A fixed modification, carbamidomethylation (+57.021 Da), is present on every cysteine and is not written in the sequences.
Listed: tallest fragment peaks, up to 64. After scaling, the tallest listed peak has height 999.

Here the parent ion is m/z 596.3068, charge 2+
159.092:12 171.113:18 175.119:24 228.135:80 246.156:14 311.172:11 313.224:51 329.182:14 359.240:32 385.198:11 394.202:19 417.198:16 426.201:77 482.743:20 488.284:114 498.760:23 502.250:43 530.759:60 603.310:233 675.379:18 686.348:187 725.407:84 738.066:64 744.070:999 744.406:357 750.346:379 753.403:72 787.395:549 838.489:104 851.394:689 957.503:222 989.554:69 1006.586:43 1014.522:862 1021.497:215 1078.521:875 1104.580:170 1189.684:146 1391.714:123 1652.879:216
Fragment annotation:
171.113 b2
175.119 y1
228.135 b3
246.156 y2
329.182 int(GGLT)
359.240 y3
394.202 y7-CH4SO^2
417.198 y7-H2O^2
426.201 y7^2
482.743 y8^2
488.284 y4
502.250 y9-H2O^2
530.759 y10-H2O^2
603.310 y5
686.348 y6-CH4SO
750.346 y6
787.395 y7-CH4SO
851.394 y7
957.503 y9-CH4SO
1014.522 y10-CH4SO
1021.497 y9
1078.521 y10
Candidates, best first:
1. IGGLTM[+15.9949]DELAR	high, 99%
Modifications: oxidation on M6; Molecular formula: C49H86N14O18S; Precursor mass error: +2.1 ppm; Backbone bonds with an ion: 10 of 10; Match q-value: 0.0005; Protein match: glutamate synthase (ferredoxin) (LOC112286024, A0A7I4EPB0); Residues: 867-877; Measured neutral mass: 1190.599 Da

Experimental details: The biological source of the sample is Physcomitrium patens. The proteins were cleaved with trypsin. The instrument was LTQ Orbitrap Velos.